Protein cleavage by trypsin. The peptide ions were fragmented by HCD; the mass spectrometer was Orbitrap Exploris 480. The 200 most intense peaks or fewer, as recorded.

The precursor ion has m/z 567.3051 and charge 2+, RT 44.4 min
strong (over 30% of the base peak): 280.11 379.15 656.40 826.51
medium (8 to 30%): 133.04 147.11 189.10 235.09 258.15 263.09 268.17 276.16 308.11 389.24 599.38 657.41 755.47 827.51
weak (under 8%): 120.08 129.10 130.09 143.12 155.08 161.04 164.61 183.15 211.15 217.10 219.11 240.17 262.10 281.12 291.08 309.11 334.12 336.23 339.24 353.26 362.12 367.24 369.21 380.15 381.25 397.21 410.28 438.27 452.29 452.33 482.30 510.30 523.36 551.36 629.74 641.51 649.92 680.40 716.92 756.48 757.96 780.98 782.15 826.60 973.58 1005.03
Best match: C(cam)FAVGPIIEK [99%]
PTMs: carbamidomethylation on C1 | Formula: C52H84N12O14S | Calculated monoisotopic mass: 1132.5951 Da | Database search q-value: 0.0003 | Measured neutral mass: 1132.596 Da | Termini: one end was not made by the enzyme | Stretches of unproven order: P6-I7
Peak identities:
mz,ion
280.11,a2
656.40,y6
379.15,b3
826.51,y8
308.11,b2
133.04,a1
755.47,y7
827.51,y8 iso1
599.38,y5
268.17,internal GPI
389.24,y3
276.16,y2
147.11,y1
258.15,y2-H2O
657.41,y6 iso1
120.08,imm F
183.15,internal PI-CO
973.58,y9
381.25,internal GPII
129.10,y1-H2O
155.08,internal GP
281.12,a2 iso1
380.15,b3 iso1
309.11,b2 iso1
211.15,internal PI
130.09,y1-NH3
367.24,internal VGPI
756.48,y7 iso1
219.11,internal FA